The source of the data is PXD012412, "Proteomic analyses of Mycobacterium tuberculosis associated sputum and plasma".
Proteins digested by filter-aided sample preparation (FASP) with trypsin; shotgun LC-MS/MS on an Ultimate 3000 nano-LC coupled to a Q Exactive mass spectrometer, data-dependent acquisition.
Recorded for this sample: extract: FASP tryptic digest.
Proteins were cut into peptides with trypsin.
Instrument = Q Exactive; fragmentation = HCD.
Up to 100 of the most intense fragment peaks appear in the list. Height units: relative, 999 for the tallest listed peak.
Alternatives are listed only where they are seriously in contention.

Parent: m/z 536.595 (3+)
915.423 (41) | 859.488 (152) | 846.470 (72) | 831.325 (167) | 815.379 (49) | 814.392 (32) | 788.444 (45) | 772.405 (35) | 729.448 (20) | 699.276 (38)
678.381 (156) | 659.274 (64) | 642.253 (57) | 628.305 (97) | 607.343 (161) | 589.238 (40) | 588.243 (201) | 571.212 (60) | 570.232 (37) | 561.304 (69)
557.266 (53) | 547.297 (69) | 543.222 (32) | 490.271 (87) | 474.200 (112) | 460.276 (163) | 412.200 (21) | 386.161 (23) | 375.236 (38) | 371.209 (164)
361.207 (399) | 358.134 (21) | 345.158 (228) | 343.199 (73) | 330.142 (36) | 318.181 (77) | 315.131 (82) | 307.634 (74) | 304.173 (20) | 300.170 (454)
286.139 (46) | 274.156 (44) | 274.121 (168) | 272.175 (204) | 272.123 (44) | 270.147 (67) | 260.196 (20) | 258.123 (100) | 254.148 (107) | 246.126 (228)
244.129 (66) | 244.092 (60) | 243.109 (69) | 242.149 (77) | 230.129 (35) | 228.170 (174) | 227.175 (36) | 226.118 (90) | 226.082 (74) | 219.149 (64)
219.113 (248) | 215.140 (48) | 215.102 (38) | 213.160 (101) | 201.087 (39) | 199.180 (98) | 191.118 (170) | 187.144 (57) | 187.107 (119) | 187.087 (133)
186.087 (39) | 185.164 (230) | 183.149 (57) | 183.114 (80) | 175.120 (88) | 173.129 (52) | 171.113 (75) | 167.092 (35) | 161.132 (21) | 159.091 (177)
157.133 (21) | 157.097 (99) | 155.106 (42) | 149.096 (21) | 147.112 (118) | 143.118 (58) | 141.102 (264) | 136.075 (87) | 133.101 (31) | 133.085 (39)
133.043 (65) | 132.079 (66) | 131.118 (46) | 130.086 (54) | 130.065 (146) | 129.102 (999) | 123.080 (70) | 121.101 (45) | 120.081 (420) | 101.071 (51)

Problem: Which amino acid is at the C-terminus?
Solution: Residue: valine (V).

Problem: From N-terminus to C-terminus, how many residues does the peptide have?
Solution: Residue count: 15.

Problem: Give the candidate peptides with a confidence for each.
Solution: C[+57.0215]LAENAGDVAFVKDV, almost certain, 99%

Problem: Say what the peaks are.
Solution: 361.207 y3 | 460.276 y4 | 607.343 y5 | 304.173 y5++ | 678.381 y6 | 274.121 b2 | 345.158 b3 | 474.200 b4 | 588.243 b5 | 659.274 b6 | 831.325 b8 | 215.102 y2-H2O | 343.199 y3-H2O | 570.232 b5-H2O | 571.212 b5-NH3 | 642.253 b6-NH3 | 699.276 b7-NH3 | 133.043 a1 | 246.126 a2 | 243.109 internal NAG | 244.092 internal AGD | 272.123 internal GDV | 286.139 internal DVA | 315.131 internal AEN | 318.181 internal VAF | 358.134 internal NAGD | 375.236 internal FVK | 120.081 immonium F

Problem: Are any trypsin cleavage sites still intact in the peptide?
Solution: Yes, 1: after K13.

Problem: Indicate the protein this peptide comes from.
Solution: Lactotransferrin (LTF, P02788, Homo sapiens), residues 553 to 567.